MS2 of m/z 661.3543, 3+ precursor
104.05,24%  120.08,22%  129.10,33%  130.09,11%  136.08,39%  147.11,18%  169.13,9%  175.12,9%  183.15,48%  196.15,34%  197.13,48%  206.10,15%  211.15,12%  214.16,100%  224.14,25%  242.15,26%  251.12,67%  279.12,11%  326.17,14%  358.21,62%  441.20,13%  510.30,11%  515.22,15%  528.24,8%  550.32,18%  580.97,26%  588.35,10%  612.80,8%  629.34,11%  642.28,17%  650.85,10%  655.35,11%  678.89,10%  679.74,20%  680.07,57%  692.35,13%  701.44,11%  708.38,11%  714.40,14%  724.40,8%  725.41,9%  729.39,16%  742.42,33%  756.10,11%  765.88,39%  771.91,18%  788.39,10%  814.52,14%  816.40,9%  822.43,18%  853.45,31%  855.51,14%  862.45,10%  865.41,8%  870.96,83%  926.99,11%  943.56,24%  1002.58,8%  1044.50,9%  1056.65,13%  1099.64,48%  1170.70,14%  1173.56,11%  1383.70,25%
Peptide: QLPIDDSNPFILRDPNK
Posterior probability: 99%
PTMs: none
Intensity explained: 53%
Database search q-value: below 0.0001
Taxon: Acididesulfobacillus acetoxydans
Order not shown by the fragments: Q1-L2, S7-N8, R13-D14, P15-N16
Fragment ions: 214.16 (a2); 870.96 (y15^2); 358.21 (y3); 183.15 (internal LP-28); 1099.64 (y9); 765.88 (y13^2); 742.42 (y6); 129.10 (y1-18); 242.15 (b2); 580.97 (y15^3); 224.14 (b2-18); 120.08 (immonium F); 550.32 (y9^2); 822.43 (y14^2); 147.11 (y1); 855.51 (y7); 326.17 (internal PID); 441.20 (internal PIDD); 211.15 (internal LP); 629.34 (y5); 708.38 (y12^2); 130.09 (y1-17); 655.35 (parent-18^3); 862.45 (y15-17^2); 650.85 (y11^2); 725.41 (y6-17); 865.41 (b8-18); 724.40 (y6-18); 528.24 (internal PIDDS); 1002.58 (y8)

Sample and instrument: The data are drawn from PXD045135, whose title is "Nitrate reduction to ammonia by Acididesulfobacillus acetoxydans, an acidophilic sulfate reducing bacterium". The sample was taken from Acididesulfobacillus acetoxydans. Sample details: strain: DSM 29876; material: cells; medium: anoxic basal medium with glycerol and yeast extract; time: mid-exponential phase; treatment: nitrate as electron acceptor (20 mM nitrate). Proteolytic enzyme: trypsin. Peptides were fragmented with HCD and the spectra were recorded on Orbitrap Exploris 480.